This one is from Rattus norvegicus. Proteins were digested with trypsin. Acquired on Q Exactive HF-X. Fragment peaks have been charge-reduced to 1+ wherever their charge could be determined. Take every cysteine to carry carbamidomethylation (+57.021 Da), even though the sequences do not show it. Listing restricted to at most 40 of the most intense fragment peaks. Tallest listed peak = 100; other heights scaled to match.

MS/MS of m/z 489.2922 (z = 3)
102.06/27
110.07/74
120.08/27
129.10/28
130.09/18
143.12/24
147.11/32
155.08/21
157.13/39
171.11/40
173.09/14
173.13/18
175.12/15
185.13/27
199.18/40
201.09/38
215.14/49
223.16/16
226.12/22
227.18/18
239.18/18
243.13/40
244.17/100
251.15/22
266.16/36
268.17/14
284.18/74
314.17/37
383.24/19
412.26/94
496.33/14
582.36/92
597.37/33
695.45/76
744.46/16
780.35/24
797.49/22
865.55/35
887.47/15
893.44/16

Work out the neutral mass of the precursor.
From (m/z − 1.00728) × 3 we get 1464.855 Da.

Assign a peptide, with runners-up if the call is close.
IAELLETVTLVHK (near certain, 99%)

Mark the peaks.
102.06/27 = Imm-E
110.07/74 = Imm-H
120.08/27 = unknown
129.10/28 = y1-H2O
130.09/18 = y1-NH3
143.12/24 = unknown
147.11/32 = y1
155.08/21 = unknown
157.13/39 = a2
171.11/40 = unknown
173.09/14 = unknown
173.13/18 = unknown
175.12/15 = unknown
185.13/27 = b2
199.18/40 = unknown
201.09/38 = unknown
215.14/49 = unknown
223.16/16 = unknown
226.12/22 = unknown
227.18/18 = unknown
239.18/18 = unknown
243.13/40 = unknown
244.17/100 = unknown
251.15/22 = unknown
266.16/36 = y2-H2O
268.17/14 = unknown
284.18/74 = unknown
314.17/37 = b3
383.24/19 = y3
412.26/94 = unknown
496.33/14 = y4
582.36/92 = unknown
597.37/33 = y5
695.45/76 = unknown
744.46/16 = unknown
780.35/24 = unknown
797.49/22 = y7
865.55/35 = unknown
887.47/15 = unknown
893.44/16 = unknown

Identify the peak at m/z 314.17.
At m/z 314.17 the ion is b3, which denotes the first 3 residues (IAE), charge 1+.

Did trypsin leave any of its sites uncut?
None were missed.

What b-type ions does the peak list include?
b2 and b3.